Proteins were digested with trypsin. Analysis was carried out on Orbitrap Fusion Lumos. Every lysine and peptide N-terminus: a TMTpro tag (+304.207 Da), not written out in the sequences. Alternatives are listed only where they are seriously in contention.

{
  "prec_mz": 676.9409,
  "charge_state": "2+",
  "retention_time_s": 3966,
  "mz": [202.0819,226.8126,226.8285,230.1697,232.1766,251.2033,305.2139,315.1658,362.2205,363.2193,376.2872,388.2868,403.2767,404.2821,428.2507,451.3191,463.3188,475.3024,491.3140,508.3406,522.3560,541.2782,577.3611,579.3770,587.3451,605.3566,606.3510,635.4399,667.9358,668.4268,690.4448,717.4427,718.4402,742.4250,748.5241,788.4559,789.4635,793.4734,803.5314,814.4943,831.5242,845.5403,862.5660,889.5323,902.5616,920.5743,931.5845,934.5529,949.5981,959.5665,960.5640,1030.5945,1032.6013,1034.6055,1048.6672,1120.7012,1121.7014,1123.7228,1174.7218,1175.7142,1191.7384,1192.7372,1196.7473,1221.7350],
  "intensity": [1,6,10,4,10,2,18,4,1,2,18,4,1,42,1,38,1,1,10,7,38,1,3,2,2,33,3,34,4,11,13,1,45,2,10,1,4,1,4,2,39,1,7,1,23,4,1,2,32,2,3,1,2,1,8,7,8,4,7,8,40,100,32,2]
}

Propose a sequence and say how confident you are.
{"VSNILAK": "99%"}

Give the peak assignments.
202.0819 internal SN; 305.2139 intact tag; 315.1658 internal SNI; 376.2872 a1+; 404.2821 b1+; 428.2507 internal SNIL; 451.3191 y1+; 463.3188 a2+; 475.3024 y6++; 491.3140 b2+; 522.3560 y2+; 577.3611 a3+; 587.3451 b3-H2O+; 605.3566 b3+; 635.4399 y3+; 667.9358 precursor-H2O++; 668.4268 precursor-NH3++; 690.4448 a4+; 718.4402 b4+; 748.5241 y4+; 803.5314 a5+; 814.4943 b5-NH3+; 831.5242 b5+; 845.5403 y5-NH3+; 862.5660 y5+; 902.5616 b6+; 931.5845 y6-H2O+; 949.5981 y6+